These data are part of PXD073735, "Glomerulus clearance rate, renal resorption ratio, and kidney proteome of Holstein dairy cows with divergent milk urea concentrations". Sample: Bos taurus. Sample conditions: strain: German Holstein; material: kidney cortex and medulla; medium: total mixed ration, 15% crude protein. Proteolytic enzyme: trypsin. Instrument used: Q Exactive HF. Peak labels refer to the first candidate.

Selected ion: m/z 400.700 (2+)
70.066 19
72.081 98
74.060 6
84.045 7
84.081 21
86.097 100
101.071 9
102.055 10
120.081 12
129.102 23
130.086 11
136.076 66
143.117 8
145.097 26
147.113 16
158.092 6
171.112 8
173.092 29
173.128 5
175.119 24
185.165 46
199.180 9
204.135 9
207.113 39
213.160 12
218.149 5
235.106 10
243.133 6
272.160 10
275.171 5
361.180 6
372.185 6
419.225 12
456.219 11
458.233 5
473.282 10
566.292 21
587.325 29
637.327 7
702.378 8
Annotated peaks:
84.081	Imm-K-NH3
120.081	Imm-F
129.102	y1-H2O
130.086	y1-NH3
136.076	Imm-Y
147.113	y1
173.092	y4-NH3^2
204.135	y2
207.113	a2
235.106	b2
275.171	y3
419.225	y5
566.292	y6
637.327	y7
ID: YAFGSAGK, almost certain
Mods: none
Formula: C37H53N9O11
Calculated monoisotopic mass: 799.3865 Da
Share of listed intensity explained: 37%
Bond coverage: 6 of 7
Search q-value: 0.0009
From protein: Peptidyl-prolyl cis-trans isomerase FKBP4 (FKBP4, Q9TRY0)
Taxon: Bos taurus
Residues whose order the peaks leave open: G4-S5